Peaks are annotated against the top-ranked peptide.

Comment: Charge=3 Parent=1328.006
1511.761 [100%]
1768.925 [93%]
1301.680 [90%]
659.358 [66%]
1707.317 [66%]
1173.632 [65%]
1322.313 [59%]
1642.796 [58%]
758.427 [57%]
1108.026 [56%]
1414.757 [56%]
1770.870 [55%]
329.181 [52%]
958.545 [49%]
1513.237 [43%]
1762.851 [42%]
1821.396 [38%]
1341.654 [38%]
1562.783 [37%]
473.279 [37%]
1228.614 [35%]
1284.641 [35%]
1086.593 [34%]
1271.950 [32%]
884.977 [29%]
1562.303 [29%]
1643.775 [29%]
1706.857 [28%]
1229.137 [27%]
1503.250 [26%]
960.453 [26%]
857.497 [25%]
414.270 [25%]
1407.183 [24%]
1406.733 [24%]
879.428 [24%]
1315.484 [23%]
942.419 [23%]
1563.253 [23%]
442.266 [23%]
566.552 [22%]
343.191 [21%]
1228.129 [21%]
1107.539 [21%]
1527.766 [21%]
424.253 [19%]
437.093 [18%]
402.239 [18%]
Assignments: 329.181 (int(IQS)), 343.191 (b4), 402.239 (y4), 414.270 (a5), 424.253 (b5-H2O), 442.266 (b5), 473.279 (y5), 659.358 (y6), 758.427 (y7), 857.497 (y8), 884.977 (y16++), 942.419 (b9-H2O), 958.545 (y9), 960.453 (b9), 1086.593 (y10), 1107.539 (b21++), 1173.632 (y11), 1228.129 (y22++), 1284.641 (b24++), 1301.680 (y12), 1322.313 (p-NH3+++), 1414.757 (y13), 1503.250 (y28-NH3++), 1511.761 (y28++), 1527.766 (b15), 1562.303 (y29++), 1563.253 (b29++), 1706.857 (y31++), 1768.925 (y16), 1770.870 (y32++)
Putative peptide: IGTAVQEC(+57.02)TPNGVTVGKKDEEPEQIQSQTVVWAAGVR
Probability: 90%
From protein: NAD-disulfide oxidoreductase (BATR1942_13880, A0ABM5M0M1)
Observed mass: 3980.996 Da

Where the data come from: Derived from Bacillus atrophaeus ATCC 9372. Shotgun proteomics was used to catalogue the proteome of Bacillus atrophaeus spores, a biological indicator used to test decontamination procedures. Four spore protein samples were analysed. Sample conditions: strain: ATCC 9372; material: spores; extract: SDS-PAGE single band, trypsin digest. Digestion: trypsin. The instrument was Q Exactive HF.